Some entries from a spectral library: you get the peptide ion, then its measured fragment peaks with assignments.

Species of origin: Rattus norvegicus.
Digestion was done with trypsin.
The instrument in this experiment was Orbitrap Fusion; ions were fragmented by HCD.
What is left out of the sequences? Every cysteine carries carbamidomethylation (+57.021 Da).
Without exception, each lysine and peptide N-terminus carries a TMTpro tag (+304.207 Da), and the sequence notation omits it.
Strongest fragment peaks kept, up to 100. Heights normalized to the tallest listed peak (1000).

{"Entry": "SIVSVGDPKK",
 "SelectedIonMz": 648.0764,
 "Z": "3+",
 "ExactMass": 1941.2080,
 "mass_to_charge": [120.081,159.113,175.119,175.156,185.165,187.108,201.123,216.110,230.170,233.180,234.120,248.194,282.180,300.191,303.178,305.214,320.213,323.224,323.909,329.194,330.197,362.235,364.251,372.236,374.235,388.288,392.246,418.298,420.242,450.317,451.320,461.304,477.336,487.320,490.340,490.820,490.841,502.368,504.327,505.330,509.801,530.362,548.373,548.409,576.403,577.364,593.386,594.389,603.395,604.399,663.435,664.422,666.430,668.424,673.420,676.468,691.430,694.423,719.451,725.495,726.498,733.487,736.482,751.512,762.503,772.489,790.499,793.521,794.526,804.420,805.422,805.519,806.525,821.546,822.549,823.552,847.522,850.542,851.546,892.546,893.049,893.551,961.542,962.547,979.672,980.674,995.600,1093.666,1152.717,1180.699,1181.698,1280.759,1338.818,1480.879,1554.920,1607.941,1609.948,1625.964,1626.967,1627.969],
 "h": [31,20,37,61,17,17,19,17,437,14,16,37,16,16,32,181,16,28,49,25,29,17,57,24,73,94,436,36,14,21,453,103,118,83,63,28,395,17,15,353,33,190,65,23,56,15,38,59,17,239,29,90,122,21,84,71,239,16,15,26,27,26,19,161,33,47,80,22,24,16,23,45,93,38,629,1000,41,41,41,32,51,86,22,343,16,243,58,19,21,18,25,23,18,19,23,16,20,48,54,77],
 "label": ["","","","","","","","","","","","","int(IVS-H2O)","int(IVS)","","intact tag","","","","","","","a(1)","","","","b(1)","","","","y(1)","","a(2)","b(2)-H2O","","","y(3)^2","","","b(2)","","","","","a(3)","","","","","b(3)","a(4)","","","","b(4)-H2O","","b(4)","","y(8)^2","","","","","","a(5)","b(5)-H2O","b(5)","","","","","","","","","","b(6)","","","","","","","b(7)","","y(3)","","","y(5)","","","","y(7)","","","","","","",""]}
Probability: 99%